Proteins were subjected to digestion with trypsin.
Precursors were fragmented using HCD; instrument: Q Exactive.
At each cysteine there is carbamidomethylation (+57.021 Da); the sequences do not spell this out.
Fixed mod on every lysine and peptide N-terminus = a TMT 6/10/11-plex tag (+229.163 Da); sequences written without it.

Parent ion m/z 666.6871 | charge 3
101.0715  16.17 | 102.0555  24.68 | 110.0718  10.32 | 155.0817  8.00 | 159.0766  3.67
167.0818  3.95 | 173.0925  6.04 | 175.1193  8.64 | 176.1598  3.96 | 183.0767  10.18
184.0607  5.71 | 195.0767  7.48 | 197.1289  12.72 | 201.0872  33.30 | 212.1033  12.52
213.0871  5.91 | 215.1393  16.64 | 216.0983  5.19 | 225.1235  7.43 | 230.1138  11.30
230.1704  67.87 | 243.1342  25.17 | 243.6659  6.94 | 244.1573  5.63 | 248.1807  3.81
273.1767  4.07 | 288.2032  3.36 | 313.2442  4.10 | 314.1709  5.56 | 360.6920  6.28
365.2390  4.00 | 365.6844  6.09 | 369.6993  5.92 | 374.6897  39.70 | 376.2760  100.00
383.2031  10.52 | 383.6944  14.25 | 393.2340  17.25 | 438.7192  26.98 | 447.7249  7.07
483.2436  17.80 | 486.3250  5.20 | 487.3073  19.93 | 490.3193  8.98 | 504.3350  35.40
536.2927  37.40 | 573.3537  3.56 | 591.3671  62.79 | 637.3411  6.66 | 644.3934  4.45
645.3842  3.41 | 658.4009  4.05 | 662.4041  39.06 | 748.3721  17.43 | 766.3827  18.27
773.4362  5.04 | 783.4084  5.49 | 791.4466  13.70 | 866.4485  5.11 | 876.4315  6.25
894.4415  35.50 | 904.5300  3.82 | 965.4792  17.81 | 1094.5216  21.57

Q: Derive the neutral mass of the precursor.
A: 1997.039 Da, i.e. (m/z − 1.00728) × 3.

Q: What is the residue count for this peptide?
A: It has 13 residues.

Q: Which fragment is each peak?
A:
  376.2760 y1 +K
  504.3350 y2 +Q
  591.3671 y3 +S
  662.4041 y4 +A
  791.4466 y5 +E
  904.5300 y6 +L
  393.2340 b1 +Y
  536.2927 b2 +E[Methyl]
  766.3827 b4 +ET
  894.4415 b5 +Q
  965.4792 b6 +A
  1094.5216 b7 +E
  486.3250 y2-H2O
  487.3073 y2-NH3
  244.1573 y2-NH3^2
  573.3537 y3-H2O
  644.3934 y4-H2O
  645.3842 y4-NH3
  773.4362 y5-H2O
  748.3721 b4-H2O
  876.4315 b5-H2O
  365.2390 a1
  637.3411 a3
  866.4485 a5
  159.0766 internal-AS
  173.0925 internal-AE-CO
  183.0767 internal-AE-H2O
  201.0872 internal-AE
  212.1033 internal-TQ-H2O
  215.1393 internal-EL-CO
  216.0983 internal-SQ
  225.1235 internal-EL-H2O
  230.1138 internal-TQ
  243.1342 internal-EL
  314.1709 internal-AEL
  101.0715 immonium Q
  102.0555 immonium E
  230.1704 intact tag

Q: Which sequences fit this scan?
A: YE[Methyl]ETQAELEASQK
How sure: 0.90
Alternatives: -

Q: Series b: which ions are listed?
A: b1, b2, b4, b5, b6 and b7.

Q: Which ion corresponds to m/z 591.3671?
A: m/z 591.3671 corresponds to y3, i.e. the last 3 residues (SQK), charge 1+.